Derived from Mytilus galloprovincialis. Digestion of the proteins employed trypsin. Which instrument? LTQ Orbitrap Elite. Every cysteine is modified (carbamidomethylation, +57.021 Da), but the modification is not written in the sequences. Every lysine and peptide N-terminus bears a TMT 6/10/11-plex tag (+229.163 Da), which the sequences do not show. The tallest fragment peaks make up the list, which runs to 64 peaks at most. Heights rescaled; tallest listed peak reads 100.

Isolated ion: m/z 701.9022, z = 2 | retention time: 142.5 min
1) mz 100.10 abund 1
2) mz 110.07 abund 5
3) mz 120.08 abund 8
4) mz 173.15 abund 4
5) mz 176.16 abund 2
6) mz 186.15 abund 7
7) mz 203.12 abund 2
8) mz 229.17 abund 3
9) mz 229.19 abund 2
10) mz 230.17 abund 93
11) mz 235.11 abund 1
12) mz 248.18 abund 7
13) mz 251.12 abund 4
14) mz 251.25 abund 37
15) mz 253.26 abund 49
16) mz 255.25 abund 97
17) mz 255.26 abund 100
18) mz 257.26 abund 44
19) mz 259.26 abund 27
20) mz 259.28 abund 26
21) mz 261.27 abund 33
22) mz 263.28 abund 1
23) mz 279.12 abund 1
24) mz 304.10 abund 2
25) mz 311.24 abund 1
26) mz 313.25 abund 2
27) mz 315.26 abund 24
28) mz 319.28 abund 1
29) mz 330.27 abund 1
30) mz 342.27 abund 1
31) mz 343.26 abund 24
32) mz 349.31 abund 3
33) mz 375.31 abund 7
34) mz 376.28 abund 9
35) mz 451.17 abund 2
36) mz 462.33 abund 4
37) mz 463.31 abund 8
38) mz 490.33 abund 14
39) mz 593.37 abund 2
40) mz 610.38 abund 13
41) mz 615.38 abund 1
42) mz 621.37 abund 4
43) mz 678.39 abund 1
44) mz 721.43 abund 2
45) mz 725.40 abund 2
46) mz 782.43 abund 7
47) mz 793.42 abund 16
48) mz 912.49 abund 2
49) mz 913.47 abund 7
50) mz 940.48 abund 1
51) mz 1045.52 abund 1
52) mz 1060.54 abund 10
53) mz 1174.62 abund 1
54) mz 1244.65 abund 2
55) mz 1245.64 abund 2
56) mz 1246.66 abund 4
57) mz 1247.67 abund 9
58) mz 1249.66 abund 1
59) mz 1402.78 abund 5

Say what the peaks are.
mz,ion
120.08,imm F
230.17,tag ion
304.10,internal MGD
315.26,a1
343.26,b1
376.28,y1
451.17,internal FMGD
462.33,a2
463.31,y2
490.33,b2
593.37,a3
610.38,y3
621.37,b3
678.39,b4
725.40,y4
782.43,y5
793.42,b5
912.49,a6
913.47,y6
940.48,b6
1060.54,y7
1402.78,precursor

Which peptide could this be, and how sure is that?
1. IFMGDFSK, high

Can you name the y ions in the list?
y1, y2, y3, y4, y5, y6 and y7.

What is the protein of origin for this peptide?
Collagen, type VI, alpha (MGAL_10B062015, A0A8B6DPQ7), residues 131 to 138; the same sequence is also encoded elsewhere (other genes: 1).